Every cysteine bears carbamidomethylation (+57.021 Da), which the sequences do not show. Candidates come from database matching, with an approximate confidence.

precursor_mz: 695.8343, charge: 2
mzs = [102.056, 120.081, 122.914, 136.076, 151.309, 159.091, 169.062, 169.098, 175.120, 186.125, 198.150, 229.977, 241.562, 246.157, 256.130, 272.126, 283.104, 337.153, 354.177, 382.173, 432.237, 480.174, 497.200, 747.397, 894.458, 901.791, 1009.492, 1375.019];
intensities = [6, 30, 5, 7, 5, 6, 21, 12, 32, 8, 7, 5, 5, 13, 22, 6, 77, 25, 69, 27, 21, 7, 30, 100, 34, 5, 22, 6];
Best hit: (-17.03)-QGNVDFPAFWAR - probable, 90%
PTMs: cyclisation to pyroglutamate on the N-terminus; Molecular formula: C66H87N17O17; Share of listed intensity explained: 81%; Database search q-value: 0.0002; Protein: Carbohydrate kinase PfkB domain-containing protein (SMACR_00402, A0A8S8ZP86); Residues: 229-240; Species: Sordaria macrospora; Observed mass: 1389.654 Da
Annotated peaks: 120.081 (imm F); 159.091 (imm W); 169.062 (b2+); 169.098 (internal PA); 175.120 (y1+); 246.157 (y2+); 283.104 (b3+); 354.177 (a4+); 382.173 (b4+); 432.237 (y3+); 480.174 (b5-NH3+); 497.200 (b5+); 747.397 (y6+); 894.458 (y7+); 1009.492 (y8+)

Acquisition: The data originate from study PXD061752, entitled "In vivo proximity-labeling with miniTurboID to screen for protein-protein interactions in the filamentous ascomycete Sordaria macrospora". Organism(s): Sordaria macrospora. The sample: material: mycelium, biotin affinity-enriched proteins; medium: Biomalt maize medium. Proteins were subjected to digestion with trypsin. MS instrument: Q Exactive HF. Fragments with a clear isotope pattern were recalculated as singly charged ions.